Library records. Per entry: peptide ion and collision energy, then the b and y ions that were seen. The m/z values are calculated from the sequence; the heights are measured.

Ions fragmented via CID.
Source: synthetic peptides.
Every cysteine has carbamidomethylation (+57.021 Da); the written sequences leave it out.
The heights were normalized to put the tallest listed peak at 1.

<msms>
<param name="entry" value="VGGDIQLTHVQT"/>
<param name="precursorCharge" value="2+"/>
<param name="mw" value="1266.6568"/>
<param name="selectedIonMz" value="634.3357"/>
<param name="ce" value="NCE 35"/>
<x>214.119 248.124 329.146 347.193 349.695 442.230 461.243 470.267 484.251 510.777 556.291 570.288 574.807 584.801 585.299 683.372 698.383 784.420 826.442 921.479 939.526 1020.547 1054.553 1111.574 1148.606 1168.596</x>
<intensity>0.01 0.04 0.10 0.03 0.01 0.13 0.03 0.02 0.19 0.06 0.02 0.15 1.00 0.04 0.29 0.14 0.26 0.09 0.28 0.15 0.10 0.28 0.01 0.03 0.02 0.02</intensity>
<label>"b3+" "y2+" "b4+" "y3+" "y6++" "b5+" "b9++" "y8++" "y4+" "b10++" "y10++" "b6+" "b11++" "y11++" "y5+" "b7+" "y6+" "b8+" "y7+" "b9+" "y8+" "b10+" "y9+" "y10+" "b11+" "y11+"</label>
</msms>

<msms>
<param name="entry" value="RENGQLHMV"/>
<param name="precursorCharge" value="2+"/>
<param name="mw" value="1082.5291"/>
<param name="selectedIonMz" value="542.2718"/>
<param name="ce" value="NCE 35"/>
<x>229.111 249.127 250.138 286.151 293.141 314.168 349.683 386.186 400.194 418.212 457.215 464.221 483.732 499.270 585.274 627.328 684.350 698.358 798.393 835.417 927.435 966.457</x>
<intensity>0.01 0.05 0.01 0.01 0.01 0.01 0.01 0.08 0.01 1.00 0.02 0.04 0.71 0.02 0.05 0.01 0.01 0.22 0.01 0.12 0.01 0.01</intensity>
<label>"b4++" "y2+" "y4++" "b2+" "b5++" "y5++" "b6++" "y3+" "b3+" "b7++" "b4+" "y8++" "b8++" "y4+" "b5+" "y5+" "y6+" "b6+" "y7+" "b7+" "y8+" "b8+"</label>
</msms>

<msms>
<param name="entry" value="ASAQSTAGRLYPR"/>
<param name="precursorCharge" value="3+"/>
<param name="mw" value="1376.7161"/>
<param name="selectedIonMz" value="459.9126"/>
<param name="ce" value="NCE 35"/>
<x>136.589 159.076 175.119 218.121 230.114 272.172 274.663 352.714 358.172 381.224 415.709 416.743 435.235 445.204 467.267 472.251 510.783 546.252 548.319 553.783 574.812 602.309 610.331 617.289 653.847 674.310 704.420 830.411 943.496</x>
<intensity>0.01 0.07 0.01 0.01 0.01 0.01 0.01 0.01 0.05 0.06 0.02 0.07 0.02 0.02 0.12 0.01 0.62 0.01 0.02 0.01 0.55 0.02 1.00 0.01 0.17 0.01 0.01 0.01 0.01</intensity>
<label>"y2++" "b2+" "y1+" "y3++" "b3+" "y2+" "y4++" "y5++" "b4+" "y6++" "b9++" "y7++" "y3+" "b5+" "y8++" "b10++" "y9++" "b6+" "y4+" "b11++" "y10++" "b12++" "y11++" "b7+" "y12++" "b8+" "y5+" "b9+" "b10+"</label>
</msms>

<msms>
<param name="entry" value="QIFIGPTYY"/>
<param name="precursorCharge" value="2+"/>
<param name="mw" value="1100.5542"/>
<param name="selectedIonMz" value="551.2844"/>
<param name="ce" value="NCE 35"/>
<x>182.081 242.150 345.145 389.218 446.192 502.302 559.324 600.266 656.377 713.350 757.424 860.419 920.488 973.503</x>
<intensity>0.63 0.07 0.27 0.10 0.41 0.27 0.03 0.30 0.04 0.21 0.28 0.04 1.00 0.02</intensity>
<label>"y1+" "b2+" "y2+" "b3+" "y3+" "b4+" "b5+" "y5+" "b6+" "y6+" "b7+" "y7+" "b8+" "y8+"</label>
</msms>

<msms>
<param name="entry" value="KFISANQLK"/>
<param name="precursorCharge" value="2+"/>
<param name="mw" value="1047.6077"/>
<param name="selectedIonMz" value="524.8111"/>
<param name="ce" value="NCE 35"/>
<x>147.113 260.197 274.166 276.171 287.171 330.687 331.187 387.229 388.255 389.255 395.216 451.758 460.764 476.287 502.298 547.324 573.336 660.367 661.367 773.452 789.425 902.509 920.520</x>
<intensity>0.01 0.03 0.01 0.09 0.01 0.01 0.01 0.01 0.01 0.14 0.01 0.01 0.02 0.04 0.08 0.03 0.10 0.59 0.16 0.86 0.07 0.13 1.00</intensity>
<label>"y1+" "y2+" "b5++" "b2+" "y5++" "y6++" "b6++" "y7++" "y3+" "b3+" "b7++" "b8++" "y8++" "b4+" "y4+" "b5+" "y5+" "y6+" "b6+" "y7+" "b7+" "b8+" "y8+"</label>
</msms>

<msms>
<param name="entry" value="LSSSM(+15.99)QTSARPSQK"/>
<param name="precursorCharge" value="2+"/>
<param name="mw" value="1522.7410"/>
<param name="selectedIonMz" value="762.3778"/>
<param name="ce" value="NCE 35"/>
<x>275.171 288.155 362.203 375.187 387.217 459.256 522.223 533.253 575.288 615.357 618.804 625.296 650.281 662.320 686.394 689.325 705.836 751.329 773.426 874.474 909.398 1002.533 1065.499 1149.568 1236.600 1249.584 1323.632 1377.643</x>
<intensity>0.02 0.01 0.10 0.03 0.01 0.61 0.03 0.01 0.21 0.43 0.33 0.03 0.06 1.00 0.35 0.21 0.23 0.03 0.56 0.58 0.11 0.43 0.96 0.06 0.04 0.11 0.08 0.15</intensity>
<label>"y2+" "b3+" "y3+" "b4+" "y7++" "y4+" "b5+" "b10++" "y10++" "y5+" "y11++" "b12++" "b6+" "y12++" "y6+" "b13++" "y13++" "b7+" "y7+" "y8+" "b9+" "y9+" "b10+" "y10+" "y11+" "b12+" "y12+" "b13+"</label>
</msms>

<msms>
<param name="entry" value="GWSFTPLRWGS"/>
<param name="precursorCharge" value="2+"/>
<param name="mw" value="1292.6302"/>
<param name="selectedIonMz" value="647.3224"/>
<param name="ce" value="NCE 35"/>
<x>244.108 331.140 349.151 358.198 408.722 473.251 478.208 482.256 505.252 525.772 566.290 579.256 594.801 618.812 676.309 715.389 789.393 816.436 945.494 963.505 1050.537 1131.573 1236.616</x>
<intensity>0.09 0.08 0.07 0.01 0.02 0.02 0.05 0.02 0.11 0.07 0.10 0.35 0.20 0.26 0.01 1.00 0.05 0.81 0.17 0.12 0.19 0.02 0.01</intensity>
<label>"b2+" "b3+" "y3+" "y6++" "y7++" "b8++" "b4+" "y8++" "y4+" "y9++" "b9++" "b5+" "b10++" "y10++" "b6+" "y6+" "b7+" "y7+" "b8+" "y8+" "y9+" "b9+" "y10+"</label>
</msms>

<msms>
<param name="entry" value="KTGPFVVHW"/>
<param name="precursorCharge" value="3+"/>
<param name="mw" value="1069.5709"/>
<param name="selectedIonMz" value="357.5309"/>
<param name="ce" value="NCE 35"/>
<x>144.089 192.616 205.097 221.116 230.150 266.150 270.650 287.171 315.684 342.156 344.184 365.218 384.224 392.711 421.221 433.748 441.224 471.745 531.293 540.293 630.361 687.361</x>
<intensity>0.01 0.01 0.04 0.12 0.02 0.14 0.37 0.04 0.43 0.08 0.02 0.01 0.23 0.01 0.03 0.04 1.00 0.04 0.65 0.50 0.06 0.02</intensity>
<label>"b3++" "b4++" "y1+" "y3++" "b2+" "b5++" "y4++" "b3+" "b6++" "y2+" "y5++" "b7++" "b4+" "y6++" "y7++" "b8++" "y3+" "y8++" "b5+" "y4+" "b6+" "y5+"</label>
</msms>

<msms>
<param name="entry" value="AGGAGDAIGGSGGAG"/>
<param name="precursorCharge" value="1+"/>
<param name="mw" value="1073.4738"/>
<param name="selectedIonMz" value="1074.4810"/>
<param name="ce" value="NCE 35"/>
<x>314.146 348.151 405.173 429.173 462.194 500.210 575.278 613.294 646.315 670.315 727.337 761.342 814.369 818.364 871.390 889.401 928.412 946.422 999.449 1003.444</x>
<intensity>0.01 0.01 0.02 0.08 0.19 0.11 0.30 0.54 0.24 0.14 0.10 0.05 0.27 0.18 0.17 0.07 0.26 0.37 1.00 0.04</intensity>
<label>"b5+" "y5+" "y6+" "b6+" "y7+" "b7+" "y8+" "b8+" "y9+" "b9+" "b10+" "y10+" "b11+" "y11+" "b12+" "y12+" "b13+" "y13+" "b14+" "y14+"</label>
</msms>

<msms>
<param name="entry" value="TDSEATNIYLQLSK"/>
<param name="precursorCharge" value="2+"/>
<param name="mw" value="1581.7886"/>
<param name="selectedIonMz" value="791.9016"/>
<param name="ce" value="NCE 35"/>
<x>234.145 304.114 347.229 433.157 475.287 504.194 540.308 575.827 588.372 605.241 640.348 683.864 719.284 741.378 751.435 832.368 864.519 978.562 995.432 1079.609 1108.516 1150.647 1236.574 1279.689 1349.658 1366.721 1436.690</x>
<intensity>0.04 0.02 0.19 0.05 0.27 0.09 0.01 0.01 0.36 0.08 0.01 0.29 0.07 0.01 1.00 0.34 0.28 0.50 0.15 0.59 0.19 0.36 0.19 0.07 0.18 0.06 0.11</intensity>
<label>"y2+" "b3+" "y3+" "b4+" "y4+" "b5+" "y9++" "y10++" "y5+" "b6+" "y11++" "y12++" "b7+" "y13++" "y6+" "b8+" "y7+" "y8+" "b9+" "y9+" "b10+" "y10+" "b11+" "y11+" "b12+" "y12+" "b13+"</label>
</msms>